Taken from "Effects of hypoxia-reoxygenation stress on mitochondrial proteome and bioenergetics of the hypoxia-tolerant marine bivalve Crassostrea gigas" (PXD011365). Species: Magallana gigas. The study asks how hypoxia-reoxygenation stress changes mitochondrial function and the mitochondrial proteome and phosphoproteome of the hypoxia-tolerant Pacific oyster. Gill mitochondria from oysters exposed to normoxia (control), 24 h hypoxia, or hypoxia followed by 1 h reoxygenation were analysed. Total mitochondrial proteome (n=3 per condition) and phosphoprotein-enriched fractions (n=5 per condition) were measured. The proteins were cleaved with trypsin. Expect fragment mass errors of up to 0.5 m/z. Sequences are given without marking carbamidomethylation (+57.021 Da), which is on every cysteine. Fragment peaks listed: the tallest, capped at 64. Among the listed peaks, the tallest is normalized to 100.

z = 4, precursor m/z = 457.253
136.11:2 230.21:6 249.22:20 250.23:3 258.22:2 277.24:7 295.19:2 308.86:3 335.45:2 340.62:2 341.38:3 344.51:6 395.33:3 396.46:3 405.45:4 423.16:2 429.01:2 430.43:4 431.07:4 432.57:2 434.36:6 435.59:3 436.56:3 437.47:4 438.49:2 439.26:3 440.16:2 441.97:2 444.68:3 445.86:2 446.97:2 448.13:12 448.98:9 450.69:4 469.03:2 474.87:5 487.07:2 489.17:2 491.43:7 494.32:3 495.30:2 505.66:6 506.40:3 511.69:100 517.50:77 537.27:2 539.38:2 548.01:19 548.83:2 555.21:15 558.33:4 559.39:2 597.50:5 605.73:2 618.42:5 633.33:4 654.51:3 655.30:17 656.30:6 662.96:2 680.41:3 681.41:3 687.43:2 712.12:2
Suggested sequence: YIQNNVLHIDNLNKK, probability 50%; alternatively YIQNNVIHIDNLNKK, probability 50%
Assignments for the first candidate:
ion	m/z
a2	249.22
b2	277.24
y13 3+	517.50
y9 2+	548.01
b5	633.33